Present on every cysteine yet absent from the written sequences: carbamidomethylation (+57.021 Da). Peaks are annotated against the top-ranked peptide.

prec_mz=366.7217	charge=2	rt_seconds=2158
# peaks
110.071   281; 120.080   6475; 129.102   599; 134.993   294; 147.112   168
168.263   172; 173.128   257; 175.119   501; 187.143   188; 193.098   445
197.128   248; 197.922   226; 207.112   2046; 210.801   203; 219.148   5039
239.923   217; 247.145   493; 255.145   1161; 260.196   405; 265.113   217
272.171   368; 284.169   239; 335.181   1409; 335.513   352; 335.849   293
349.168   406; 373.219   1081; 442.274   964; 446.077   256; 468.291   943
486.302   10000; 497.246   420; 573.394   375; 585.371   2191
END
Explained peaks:
* 120.080 = Imm-F
* 175.119 = y1
* 219.148 = a2
* 247.145 = b2
* 255.145 = y2-NH3
* 272.171 = y2
* 373.219 = y3
* 468.291 = y4-H2O
* 486.302 = y4
* 585.371 = y5
Top hit: FVITPR - 60%; or FVLTPR - 35%
Measured neutral mass: 731.429 Da

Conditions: Taxonomy: Homo sapiens. Method used for fragmentation: HCD.